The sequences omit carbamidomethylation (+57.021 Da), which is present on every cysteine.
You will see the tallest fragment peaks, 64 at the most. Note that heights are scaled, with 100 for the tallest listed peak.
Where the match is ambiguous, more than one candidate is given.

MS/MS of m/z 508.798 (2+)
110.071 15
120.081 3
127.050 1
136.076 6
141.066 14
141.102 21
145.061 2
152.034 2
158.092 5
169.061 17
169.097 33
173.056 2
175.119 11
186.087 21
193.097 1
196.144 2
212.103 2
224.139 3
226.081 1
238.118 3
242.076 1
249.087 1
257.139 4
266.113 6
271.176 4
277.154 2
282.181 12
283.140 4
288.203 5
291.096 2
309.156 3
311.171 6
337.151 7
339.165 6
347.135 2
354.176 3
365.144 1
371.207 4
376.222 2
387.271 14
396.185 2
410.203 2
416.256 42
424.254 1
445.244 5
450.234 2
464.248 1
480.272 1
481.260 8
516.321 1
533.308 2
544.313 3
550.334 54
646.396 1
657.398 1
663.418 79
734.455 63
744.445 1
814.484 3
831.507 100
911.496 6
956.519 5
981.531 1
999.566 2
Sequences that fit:
1) ANPALYVLR | firm, 99%
Cleavages seen: 7 of 8 | Neutral mass: 1015.581 Da
Peaks accounted for: imm. Y 136.076; internal PA-CO 141.102; a2 158.092; b2-NH3 169.061; internal PA 169.097; y1 175.119; b2 186.087; internal NP 212.103; b3-NH3 266.113; y2-NH3 271.176; internal LY 277.154; internal PAL 282.181; b3 283.140; y2 288.203; b4-NH3 337.151; b4 354.176; internal LYV 376.222; y3 387.271; y7++ 416.256; internal PALY 445.244; b5-NH3 450.234; y4-NH3 533.308; internal PALYV 544.313; y4 550.334; y5-NH3 646.396; internal PALYVL 657.398; y5 663.418; y6 734.455; y7-NH3 814.484; y7 831.507

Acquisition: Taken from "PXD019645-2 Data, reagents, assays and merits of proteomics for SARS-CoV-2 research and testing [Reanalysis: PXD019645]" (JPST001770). Protease for the digest: trypsin. Acquisition instrument: Orbitrap Fusion Lumos.